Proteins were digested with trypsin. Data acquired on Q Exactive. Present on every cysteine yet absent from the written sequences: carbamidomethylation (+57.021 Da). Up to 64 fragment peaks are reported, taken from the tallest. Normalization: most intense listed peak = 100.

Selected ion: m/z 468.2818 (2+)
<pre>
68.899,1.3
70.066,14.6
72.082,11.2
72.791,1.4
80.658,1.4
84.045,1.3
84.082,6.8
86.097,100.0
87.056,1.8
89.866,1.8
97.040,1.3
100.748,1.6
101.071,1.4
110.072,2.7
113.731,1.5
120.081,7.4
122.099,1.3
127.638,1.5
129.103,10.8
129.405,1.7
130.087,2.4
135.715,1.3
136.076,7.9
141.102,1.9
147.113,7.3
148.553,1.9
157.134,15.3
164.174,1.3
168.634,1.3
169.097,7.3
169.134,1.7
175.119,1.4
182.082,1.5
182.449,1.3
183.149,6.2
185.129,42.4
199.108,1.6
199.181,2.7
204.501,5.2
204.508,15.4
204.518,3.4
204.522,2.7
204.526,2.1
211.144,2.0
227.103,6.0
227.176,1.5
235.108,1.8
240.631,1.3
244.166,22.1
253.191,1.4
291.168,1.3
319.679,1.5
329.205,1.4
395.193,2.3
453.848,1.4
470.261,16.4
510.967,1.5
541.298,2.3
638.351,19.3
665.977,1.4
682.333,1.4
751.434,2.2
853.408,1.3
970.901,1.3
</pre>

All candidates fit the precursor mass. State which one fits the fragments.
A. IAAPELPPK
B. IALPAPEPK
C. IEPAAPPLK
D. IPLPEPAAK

Answer: B
Looking at matched b and y ions, we get 4 for A, 8 for B, 1 for C and 2 for D.

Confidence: 99%
Fragment annotation: P immonium 70.066, E-H2O immonium 84.045, K-NH3 immonium 84.082, L/I immonium 86.097, y1-H2O 129.103, y1-NH3 130.087, internal PA-CO 141.102, y1 147.113, a2 157.134, internal PA 169.097, internal LP-CO 183.149, b2 185.129, internal PE-CO 199.108, internal LP 211.144, internal PE 227.103, y2 244.166, y6(2+) 319.679, internal PAPE 395.193, y4 470.261, y5 541.298, y6 638.351, y7 751.434